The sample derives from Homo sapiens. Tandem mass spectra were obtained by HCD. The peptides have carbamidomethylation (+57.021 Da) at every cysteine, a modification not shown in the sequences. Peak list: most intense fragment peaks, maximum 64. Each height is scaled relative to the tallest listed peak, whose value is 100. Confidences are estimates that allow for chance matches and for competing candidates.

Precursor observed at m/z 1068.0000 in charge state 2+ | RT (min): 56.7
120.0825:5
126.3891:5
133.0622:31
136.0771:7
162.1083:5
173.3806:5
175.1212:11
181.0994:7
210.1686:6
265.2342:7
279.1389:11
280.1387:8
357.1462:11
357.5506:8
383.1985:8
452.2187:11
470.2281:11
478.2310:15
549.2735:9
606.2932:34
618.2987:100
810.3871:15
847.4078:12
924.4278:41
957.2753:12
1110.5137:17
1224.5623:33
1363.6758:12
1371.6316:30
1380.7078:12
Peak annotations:
y1 +R 175.12
y4 +TSD 478.23
y5 +A 549.27
y6 +G 606.29
y8 +GF 810.39
y9 +N 924.43
y10 +W 1110.51
y11 +N 1224.56
y12 +F 1371.63
b4-H2O 357.15
b5-H2O 470.23
Imm-F 120.08
Imm-Y 136.08
Putative peptide: SEGTIYLFNWNGFGATSDR, 99%
Monoisotopic mass: 2133.9756 Da; Mass error: +4.6 ppm; Protein: WD repeat-containing protein 55 (WDR55, Q9H6Y2); Position in protein: 230-248; Observed mass: 2133.985 Da